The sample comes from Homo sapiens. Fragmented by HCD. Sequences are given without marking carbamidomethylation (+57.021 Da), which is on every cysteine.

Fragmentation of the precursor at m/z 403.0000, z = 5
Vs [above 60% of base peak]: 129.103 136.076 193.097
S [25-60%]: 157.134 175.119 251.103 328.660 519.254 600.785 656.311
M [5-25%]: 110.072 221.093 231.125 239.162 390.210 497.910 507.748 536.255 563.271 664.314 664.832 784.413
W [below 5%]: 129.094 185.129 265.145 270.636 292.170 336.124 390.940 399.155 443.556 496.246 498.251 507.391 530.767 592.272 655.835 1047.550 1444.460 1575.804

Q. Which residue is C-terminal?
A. R (arginine).

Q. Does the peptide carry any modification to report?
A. No, there is none to report.

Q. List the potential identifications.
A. ALGYDYKGETEKHESQR (0.90)

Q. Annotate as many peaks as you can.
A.
136.076	imm(Y)
193.097	internal GY-CO
519.254	y4
157.134	a2
656.311	y5
175.119	y1
600.785	y10 2+
328.660	y5 2+
497.910	y12 3+
390.210	y3
664.832	y11 2+
536.255	y13 3+
110.072	imm(H)
507.748	y8 2+
221.093	internal GY
784.413	y6
563.271	y9-H2O 2+
443.556	y11 3+
592.272	y10-NH3 2+
185.129	b2